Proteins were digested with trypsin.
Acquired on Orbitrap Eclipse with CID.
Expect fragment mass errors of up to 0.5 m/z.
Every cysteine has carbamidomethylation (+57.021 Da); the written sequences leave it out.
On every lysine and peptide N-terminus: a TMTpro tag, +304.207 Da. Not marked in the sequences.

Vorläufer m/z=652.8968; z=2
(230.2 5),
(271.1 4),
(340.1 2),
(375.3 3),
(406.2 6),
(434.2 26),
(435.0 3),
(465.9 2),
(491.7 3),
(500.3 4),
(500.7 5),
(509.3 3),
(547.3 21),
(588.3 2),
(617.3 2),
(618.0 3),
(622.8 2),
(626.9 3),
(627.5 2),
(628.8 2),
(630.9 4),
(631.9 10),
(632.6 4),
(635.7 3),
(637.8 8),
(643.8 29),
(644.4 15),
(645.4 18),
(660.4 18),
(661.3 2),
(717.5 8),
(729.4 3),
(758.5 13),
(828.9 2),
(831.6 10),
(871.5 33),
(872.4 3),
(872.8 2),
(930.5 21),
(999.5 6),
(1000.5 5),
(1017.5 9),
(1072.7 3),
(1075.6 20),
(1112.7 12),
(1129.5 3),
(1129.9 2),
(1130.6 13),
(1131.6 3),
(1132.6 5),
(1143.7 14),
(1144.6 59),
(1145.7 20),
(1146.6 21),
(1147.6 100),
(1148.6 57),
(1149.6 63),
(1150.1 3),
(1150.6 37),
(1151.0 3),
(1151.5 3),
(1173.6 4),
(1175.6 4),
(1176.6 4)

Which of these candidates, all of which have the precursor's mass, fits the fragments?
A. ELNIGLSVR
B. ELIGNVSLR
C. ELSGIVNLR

Result: B, ELIGNVSLR. Counting the matched b and y ions gives 8 for A, 13 for B and 6 for C.

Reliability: almost certain
Ions assigned: 871.5 [y8+]; 643.8 [precursor-H2O++]; 434.2 [b1+]; 930.5 [b6+]; 547.3 [b2+]; 645.4 [y6+]; 660.4 [b3+]; 1130.6 [b8+]; 758.5 [y7+]; 1112.7 [b8-H2O+]; 831.6 [b5+]; 1017.5 [b7+]; 717.5 [b4+]; 406.2 [a1+]; 999.5 [b7-H2O+]; 271.1 [y2-NH3+]; 872.4 [y8+ isotope]; 1131.6 [b8+ isotope]; 375.3 [y3+]; 661.3 [b3+ isotope]; 588.3 [y5+]